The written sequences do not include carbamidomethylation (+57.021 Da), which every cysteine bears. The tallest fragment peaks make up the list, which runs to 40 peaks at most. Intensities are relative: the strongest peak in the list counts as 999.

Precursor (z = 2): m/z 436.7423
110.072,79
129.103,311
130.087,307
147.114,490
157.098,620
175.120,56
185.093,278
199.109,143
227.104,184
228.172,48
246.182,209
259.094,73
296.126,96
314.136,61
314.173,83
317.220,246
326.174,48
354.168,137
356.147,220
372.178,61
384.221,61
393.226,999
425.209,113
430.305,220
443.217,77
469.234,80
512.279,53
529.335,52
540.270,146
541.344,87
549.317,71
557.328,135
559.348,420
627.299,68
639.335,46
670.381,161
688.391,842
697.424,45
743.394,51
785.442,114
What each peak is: 147.114 = y1, 246.182 = y2, 317.220 = y3, 430.305 = y4, 559.348 = y5, 688.391 = y6, 785.442 = y7, 393.226 = y7^2, 185.093 = b2, 314.136 = b3, 627.299 = b6, 129.103 = y1-H2O, 130.087 = y1-NH3, 228.172 = y2-H2O, 670.381 = y6-H2O, 384.221 = y7-H2O^2, 296.126 = b3-H2O, 157.098 = a2, 199.109 = int. PE-CO, 227.104 = int. PE, 259.094 = int. EE, 314.173 = int. EIA, 354.168 = int. EEI-H2O, 356.147 = int. PEE, 372.178 = int. EEI, 443.217 = int. EEIA, 469.234 = int. PEEI, 540.270 = int. PEEIA, 639.335 = int. PEEIAV
Peptide call: SPEEIAVK - 0.99
Molecular formula: C38H65N9O14
Error: +5.7 ppm
Matched intensity: 90%
Bond coverage: 7 of 7
Protein's organism: Homo sapiens
Order not fixed by the main ion series: none

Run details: The analysed material came from Homo sapiens. Ions fragmented via HCD.